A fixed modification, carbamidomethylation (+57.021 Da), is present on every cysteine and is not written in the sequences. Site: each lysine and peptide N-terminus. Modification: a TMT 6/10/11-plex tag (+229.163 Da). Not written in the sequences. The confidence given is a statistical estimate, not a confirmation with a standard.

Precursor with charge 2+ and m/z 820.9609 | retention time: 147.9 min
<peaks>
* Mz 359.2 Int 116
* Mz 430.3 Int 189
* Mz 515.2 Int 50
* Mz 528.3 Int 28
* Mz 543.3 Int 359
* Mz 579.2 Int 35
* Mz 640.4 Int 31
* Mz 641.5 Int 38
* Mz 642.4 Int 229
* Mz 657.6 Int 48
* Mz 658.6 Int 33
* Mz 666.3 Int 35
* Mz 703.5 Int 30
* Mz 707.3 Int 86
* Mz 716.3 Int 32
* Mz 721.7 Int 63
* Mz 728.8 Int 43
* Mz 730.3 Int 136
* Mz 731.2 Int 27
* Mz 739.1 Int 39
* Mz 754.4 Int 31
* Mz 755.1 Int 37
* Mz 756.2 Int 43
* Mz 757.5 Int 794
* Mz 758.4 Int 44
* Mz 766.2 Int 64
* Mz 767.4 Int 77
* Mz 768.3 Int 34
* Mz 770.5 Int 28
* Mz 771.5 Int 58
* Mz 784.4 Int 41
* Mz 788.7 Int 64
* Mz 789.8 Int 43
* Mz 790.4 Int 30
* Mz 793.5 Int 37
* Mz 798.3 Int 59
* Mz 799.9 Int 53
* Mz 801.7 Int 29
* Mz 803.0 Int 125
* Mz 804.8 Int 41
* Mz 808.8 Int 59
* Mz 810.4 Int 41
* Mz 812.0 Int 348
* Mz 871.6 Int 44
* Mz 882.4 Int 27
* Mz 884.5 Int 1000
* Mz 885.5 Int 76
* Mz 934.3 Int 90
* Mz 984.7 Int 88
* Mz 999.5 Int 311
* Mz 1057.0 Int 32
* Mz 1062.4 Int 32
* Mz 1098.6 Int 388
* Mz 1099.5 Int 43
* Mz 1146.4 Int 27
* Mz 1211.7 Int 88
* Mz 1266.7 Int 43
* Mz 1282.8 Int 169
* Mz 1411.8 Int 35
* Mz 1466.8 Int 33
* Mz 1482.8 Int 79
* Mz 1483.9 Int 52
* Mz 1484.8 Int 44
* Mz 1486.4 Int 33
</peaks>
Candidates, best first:
1) EAIVDGGINPASLR: firm
PTMs: only the fixed ones
Molecular formula: C68[13C]4H122N19[15N]O23
Theoretical neutral mass: 1639.9096 Da
Bond coverage: 9 of 13
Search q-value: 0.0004
Source protein: Fatty acid synthase (Fasn, P12785)
Location: 88-101
Protein's organism: Rattus norvegicus
Neutral mass: 1639.907 Da
Termini: one end was not made by the enzyme
Residues whose order the peaks leave open: N9-A11, S12-L13
Labelled peaks: b1 359.2, b2 430.3, y5 or b3 543.3, y6-NH3 640.4, b4 642.4, b5 757.5, b5 iso1 758.4, y7 770.5, y8-NH3 810.4, prec-H2O(2+) 812.0, b7 871.6, y9 884.5, y9 iso1 885.5, b8 984.7, y10 999.5, y11 1098.6, y11 iso1 1099.5, y12 1211.7, b11 1266.7, y13 1282.8, b13 1466.8

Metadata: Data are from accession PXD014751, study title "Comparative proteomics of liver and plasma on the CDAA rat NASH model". Sample organism: Rattus norvegicus. Experimental condition: strain: Han Wistar (RjHan:WI); time: 12 weeks on diet; diet: CDAA and CSAA animals mixed in one TMT plex. Digestion protease: trypsin. Fragmentation: CID; instrument: Orbitrap Fusion Lumos. Fragment tolerance: 0.5 m/z.